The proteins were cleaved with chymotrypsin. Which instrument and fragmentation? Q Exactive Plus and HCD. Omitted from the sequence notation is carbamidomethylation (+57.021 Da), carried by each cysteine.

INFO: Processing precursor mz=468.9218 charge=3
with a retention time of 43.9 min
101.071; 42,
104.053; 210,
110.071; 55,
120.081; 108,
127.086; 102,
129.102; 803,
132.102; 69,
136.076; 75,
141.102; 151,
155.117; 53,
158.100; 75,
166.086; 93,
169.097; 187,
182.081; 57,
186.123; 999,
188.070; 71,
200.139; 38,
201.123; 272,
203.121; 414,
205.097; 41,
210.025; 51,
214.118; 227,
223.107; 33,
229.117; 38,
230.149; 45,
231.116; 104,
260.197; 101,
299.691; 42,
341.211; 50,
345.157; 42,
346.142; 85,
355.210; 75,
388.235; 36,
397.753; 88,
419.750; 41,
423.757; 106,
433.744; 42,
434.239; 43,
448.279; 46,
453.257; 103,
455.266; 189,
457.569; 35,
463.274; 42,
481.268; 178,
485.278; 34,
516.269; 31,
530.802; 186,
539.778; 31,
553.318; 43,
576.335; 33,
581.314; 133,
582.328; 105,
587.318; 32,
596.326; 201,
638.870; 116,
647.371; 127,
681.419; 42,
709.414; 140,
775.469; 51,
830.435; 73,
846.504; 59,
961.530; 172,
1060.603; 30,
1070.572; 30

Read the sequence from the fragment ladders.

Neutral mass 1403.744 Da (precursor m/z 468.9218, 3+).

Take water plus a proton (19.018) as the start and read the y series from the C-terminus:
y1 132.102: +113.084 = L/I
y2 260.197: +128.095 = K
y4 448.279: +188.082 = a gap that fits S + T (order open)
y5 576.335: +128.056 = Q
y6 647.371: +71.036 = A
y7 775.469: +128.098 = K
y8 846.504: +71.035 = A
y9 961.530: +115.026 = D
y10 1060.603: +99.073 = V
Gap between the last y ion and the whole peptide (MH+): 344.15 = a gap, not read here

The b ions, taken from the N-terminus, build up from a proton (1.007):
b2 214.118: +213.111 = a gap that fits G + R, or N + V (order open)
b3 345.157: +131.039 = M

Partial sequence: [213.111]MVDAKAQ[188.082]KL. Leu and Ile weigh the same, so both are written L.

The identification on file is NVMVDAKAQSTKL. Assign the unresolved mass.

- NV: calculated 213.111, observed 213.111
- ST: calculated 188.080, observed 188.082
Whole peptide: calculated 1403.744 Da, measured 1403.744.

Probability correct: 0.99
Fragment annotation:
imm. Q	101.071
imm. M	104.053
y1+	132.102
a2+	186.123
b2+	214.118
y2+	260.197
b3+	345.157
int(MVD)	346.142
y7++	388.235
y8++	423.757
y4+	448.279
y9++	481.268
y10++	530.802
y5+	576.335
y11-H2O++	587.318
y11++	596.326
y6+	647.371
y7+	775.469
y8+	846.504
y9+	961.530
y10+	1060.603